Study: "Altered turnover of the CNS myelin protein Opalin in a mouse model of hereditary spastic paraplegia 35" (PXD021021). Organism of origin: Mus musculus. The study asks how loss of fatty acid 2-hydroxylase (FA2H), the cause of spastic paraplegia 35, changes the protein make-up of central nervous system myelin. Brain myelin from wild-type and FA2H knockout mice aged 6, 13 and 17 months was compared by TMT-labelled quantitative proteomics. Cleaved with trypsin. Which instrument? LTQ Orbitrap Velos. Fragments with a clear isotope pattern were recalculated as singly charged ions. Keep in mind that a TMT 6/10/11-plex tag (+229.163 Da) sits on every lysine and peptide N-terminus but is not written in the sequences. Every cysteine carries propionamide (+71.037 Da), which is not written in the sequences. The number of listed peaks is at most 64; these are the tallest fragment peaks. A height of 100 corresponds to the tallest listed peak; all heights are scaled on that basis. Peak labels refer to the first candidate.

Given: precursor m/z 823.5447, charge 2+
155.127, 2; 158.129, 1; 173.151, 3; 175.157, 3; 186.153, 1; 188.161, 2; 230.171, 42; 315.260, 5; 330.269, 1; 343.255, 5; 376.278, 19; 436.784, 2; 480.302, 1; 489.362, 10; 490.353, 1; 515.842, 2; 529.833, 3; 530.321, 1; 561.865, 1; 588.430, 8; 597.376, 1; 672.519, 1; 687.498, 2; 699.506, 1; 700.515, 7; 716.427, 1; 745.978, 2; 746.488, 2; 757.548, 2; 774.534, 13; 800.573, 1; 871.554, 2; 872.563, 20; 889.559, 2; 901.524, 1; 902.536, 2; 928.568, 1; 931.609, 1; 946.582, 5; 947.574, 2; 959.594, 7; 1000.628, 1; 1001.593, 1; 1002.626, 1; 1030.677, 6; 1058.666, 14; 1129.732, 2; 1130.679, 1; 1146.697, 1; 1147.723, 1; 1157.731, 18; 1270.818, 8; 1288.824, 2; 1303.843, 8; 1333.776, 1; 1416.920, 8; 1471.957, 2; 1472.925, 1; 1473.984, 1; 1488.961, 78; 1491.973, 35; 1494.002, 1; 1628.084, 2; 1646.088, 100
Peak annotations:
376.278  y(1) +K
489.362  y(2) +L
588.430  y(3) +V
687.498  y(4) +V
774.534  y(5) +S
889.559  y(6) +D
946.582  y(7) +G
1303.843  y(8) +K
343.255  b(1) +L
700.515  b(2) +K
872.563  b(4) +GD
436.784  b(4) 2+
959.594  b(5) +S
480.302  b(5) 2+
1058.666  b(6) +V
529.833  b(6) 2+
1157.731  b(7) +V
1270.818  b(8) +L
871.554  y(6)-H2O
928.568  y(7)-H2O
315.260  a(1)
672.519  a(2)
1030.677  a(6)
1129.732  a(7)
1646.088  parent
230.171  cleaved tag
Candidates:
#1 LKGDSVVLK, almost certain
Precursor error: +0.1 ppm | Explained intensity: 64% | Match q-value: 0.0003 | Source protein: Immunoglobulin superfamily member 8 (Igsf8, Q8R366) | Taxon: Mus musculus | Neutral mass: 1645.075 Da